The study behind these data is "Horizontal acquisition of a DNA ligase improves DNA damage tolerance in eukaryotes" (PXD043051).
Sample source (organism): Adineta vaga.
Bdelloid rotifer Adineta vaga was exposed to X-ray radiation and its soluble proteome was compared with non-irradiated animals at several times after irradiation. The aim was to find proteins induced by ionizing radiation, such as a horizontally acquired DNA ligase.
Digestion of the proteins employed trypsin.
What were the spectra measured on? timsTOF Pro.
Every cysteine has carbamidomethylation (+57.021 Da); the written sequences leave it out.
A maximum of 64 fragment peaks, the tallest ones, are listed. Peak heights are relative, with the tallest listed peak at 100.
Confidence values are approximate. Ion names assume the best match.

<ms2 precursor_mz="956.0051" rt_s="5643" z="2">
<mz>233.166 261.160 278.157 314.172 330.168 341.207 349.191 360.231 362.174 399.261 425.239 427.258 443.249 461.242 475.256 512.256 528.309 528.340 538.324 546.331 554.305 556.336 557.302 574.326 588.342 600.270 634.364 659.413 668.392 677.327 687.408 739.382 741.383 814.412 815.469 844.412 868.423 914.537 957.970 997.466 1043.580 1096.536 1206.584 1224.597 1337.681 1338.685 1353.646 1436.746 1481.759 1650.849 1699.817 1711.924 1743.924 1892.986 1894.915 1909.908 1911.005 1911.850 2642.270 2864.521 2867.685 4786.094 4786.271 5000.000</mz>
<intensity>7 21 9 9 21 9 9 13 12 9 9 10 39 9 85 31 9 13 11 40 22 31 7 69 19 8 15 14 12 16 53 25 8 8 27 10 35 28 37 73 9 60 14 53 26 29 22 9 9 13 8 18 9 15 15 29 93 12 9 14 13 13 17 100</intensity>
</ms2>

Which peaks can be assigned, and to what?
[(278.157, "y2 +MK"), (349.191, "y3 +A"), (512.256, "y4 +Y"), (739.382, "y6 +NI"), (868.423, "y7 +E"), (997.466, "y8 +E"), (1096.536, "y9 +V"), (1224.597, "y10 +Q"), (1337.681, "y11 +I"), (1436.746, "y12 +V"), (1650.849, "y14 +VD"), (261.160, "b2 +FL"), (360.231, "b3 +V"), (475.256, "b4 +D"), (574.326, "b5 +V"), (687.408, "b6 +I"), (815.469, "b7 +Q"), (914.537, "b8 +V"), (1043.580, "b9 +E"), (1206.584, "y10-H2O"), (233.166, "a2"), (546.331, "a5"), (659.413, "a6"), (1911.005, "precursor"), (314.172, "VDV internal"), (427.258, "LVDV internal"), (1338.685, "y11 iso1")]

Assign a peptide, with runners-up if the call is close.
FLVDVIQVEENIYAMK
Probability: 0.99

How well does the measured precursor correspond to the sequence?
theoretical_mz=956.0002; error=+5.1 ppm.

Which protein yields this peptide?
Bardet-Biedl syndrome 1 (EDS130_LOCUS12303, A0A814D793, Adineta ricciae), residues 385 to 400; it is shared, with other genes numbering 9.